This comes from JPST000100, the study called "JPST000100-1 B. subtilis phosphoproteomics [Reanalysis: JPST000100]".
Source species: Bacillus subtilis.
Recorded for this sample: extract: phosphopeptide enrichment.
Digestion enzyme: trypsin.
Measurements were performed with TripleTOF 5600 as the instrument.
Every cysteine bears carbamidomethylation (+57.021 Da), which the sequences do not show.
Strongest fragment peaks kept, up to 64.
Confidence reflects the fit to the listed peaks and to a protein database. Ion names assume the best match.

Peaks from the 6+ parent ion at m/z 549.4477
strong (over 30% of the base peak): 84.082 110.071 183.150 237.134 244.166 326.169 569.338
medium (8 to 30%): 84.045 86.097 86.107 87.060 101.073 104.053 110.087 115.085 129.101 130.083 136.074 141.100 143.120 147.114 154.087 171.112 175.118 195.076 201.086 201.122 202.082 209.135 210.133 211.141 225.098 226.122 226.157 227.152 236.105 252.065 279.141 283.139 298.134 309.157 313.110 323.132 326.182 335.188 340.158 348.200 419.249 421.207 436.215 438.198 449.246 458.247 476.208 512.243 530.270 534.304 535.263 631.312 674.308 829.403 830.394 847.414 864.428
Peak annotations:
147.114	y(1) +K
244.166	y(2) +P
569.338	y(5) +PLD
225.098	b(2) +HS
864.428	b(8)
129.101	y(1)-18
226.157	y(2)-18
335.188	b(3)-18
847.414	b(8)-17
283.139	int. ANP
326.169	int. PLD
534.304	int. PIHVS
84.045	imm(E-18)
84.082	imm(K-17)
86.097	imm(L/I)
101.073	imm(Q)
104.053	imm(M)
110.071	imm(H)
Possible sequences:
- HSKPTQANPQGGISNQEAPIHVSNVMPLDPK (possible)
Neutral mass: 3290.643 Da